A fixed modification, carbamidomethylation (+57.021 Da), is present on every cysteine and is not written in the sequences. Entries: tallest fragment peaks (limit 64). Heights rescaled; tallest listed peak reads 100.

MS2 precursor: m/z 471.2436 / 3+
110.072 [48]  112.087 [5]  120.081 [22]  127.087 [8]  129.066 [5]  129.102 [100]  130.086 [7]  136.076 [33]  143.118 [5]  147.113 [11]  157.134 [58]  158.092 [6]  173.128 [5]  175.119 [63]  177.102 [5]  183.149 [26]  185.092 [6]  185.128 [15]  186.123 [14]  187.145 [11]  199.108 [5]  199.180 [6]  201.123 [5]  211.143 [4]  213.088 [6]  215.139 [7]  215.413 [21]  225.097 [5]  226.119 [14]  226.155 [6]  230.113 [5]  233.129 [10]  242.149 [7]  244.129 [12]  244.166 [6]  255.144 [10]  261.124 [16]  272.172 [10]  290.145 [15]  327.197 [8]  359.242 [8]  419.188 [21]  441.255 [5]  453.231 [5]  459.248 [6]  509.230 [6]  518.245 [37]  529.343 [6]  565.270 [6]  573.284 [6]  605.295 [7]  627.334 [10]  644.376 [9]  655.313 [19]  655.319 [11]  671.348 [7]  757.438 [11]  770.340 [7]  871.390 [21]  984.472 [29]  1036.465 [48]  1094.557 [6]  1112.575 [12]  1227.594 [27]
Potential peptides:
1) ALDKLTDHVEDR (confidence 99%)
Modified residues: none | Error: -0.9 ppm | Cleavages seen: 9 of 11 | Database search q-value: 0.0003 | Source protein: Nascent polypeptide-associated complex subunit alpha-like UBA domain-containing protein (LOC100842831, I1GL99) | Organism: Brachypodium distachyon
Labelled peaks: 175.119 = y1; 290.145 = y2; 419.188 = y3; 655.313 = y5; 770.340 = y6; 871.390 = y7; 984.472 = y8; 1112.575 = y9; 1227.594 = y10; 185.128 = b2; 158.092 = y1-17; 1094.557 = y9-18; 605.295 = y10-18^2; 157.134 = a2; 110.072 = H immonium; 112.087 = R-17 immonium

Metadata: Biological source: Brachypodium distachyon. enzyme=trypsin. The mass spectrometer used for acquisition was Q Exactive HF. Peaks come from MaxQuant's processed lists, in which most multiply charged fragments are given as 1+.